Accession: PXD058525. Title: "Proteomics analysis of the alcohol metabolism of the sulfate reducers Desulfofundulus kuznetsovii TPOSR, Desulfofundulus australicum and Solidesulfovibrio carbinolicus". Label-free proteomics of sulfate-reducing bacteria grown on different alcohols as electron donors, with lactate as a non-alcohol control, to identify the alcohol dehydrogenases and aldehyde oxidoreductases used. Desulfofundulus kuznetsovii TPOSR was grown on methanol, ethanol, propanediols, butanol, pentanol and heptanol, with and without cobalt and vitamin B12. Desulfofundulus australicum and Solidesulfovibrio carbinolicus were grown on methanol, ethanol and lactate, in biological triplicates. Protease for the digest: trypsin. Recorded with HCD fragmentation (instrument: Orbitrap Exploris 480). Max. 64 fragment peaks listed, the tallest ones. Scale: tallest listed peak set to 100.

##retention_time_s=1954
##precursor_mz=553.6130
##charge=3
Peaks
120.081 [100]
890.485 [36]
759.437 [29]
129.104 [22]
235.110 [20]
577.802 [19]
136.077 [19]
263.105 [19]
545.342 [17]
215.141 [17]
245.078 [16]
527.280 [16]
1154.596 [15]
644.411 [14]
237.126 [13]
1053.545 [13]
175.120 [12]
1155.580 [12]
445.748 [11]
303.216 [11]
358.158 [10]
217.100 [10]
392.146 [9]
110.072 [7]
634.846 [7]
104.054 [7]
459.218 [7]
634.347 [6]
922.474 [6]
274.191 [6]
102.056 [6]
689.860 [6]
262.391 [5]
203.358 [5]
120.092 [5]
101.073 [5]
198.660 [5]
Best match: FDELTYMDVLEKR (almost certain)
Modified residues: none
Molecular formula: C74H115N17O24S
Calculated mass: 1657.8022 Da
Share of listed intensity explained: 78%
Bonds covered: 10 of 12
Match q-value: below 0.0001
Precursor neutral mass: 1657.817 Da
Fragment matches: imm(E) = 102.056, imm(M) = 104.054, imm(F) = 120.081, imm(Y) = 136.077, y1 = 175.120, internal LT = 215.141, a2 = 235.110, internal DE = 245.078, b2 = 263.105, y2 = 303.216, b3 = 392.146, y7++ = 445.748, y8++ = 527.280, y4 = 545.342, y9++ = 577.802, y10++ = 634.347, y10++ M+1 = 634.846, y5 = 644.411, y11-H2O++ = 689.860, y6 = 759.437, y7 = 890.485, y8 = 1053.545, y9 = 1154.596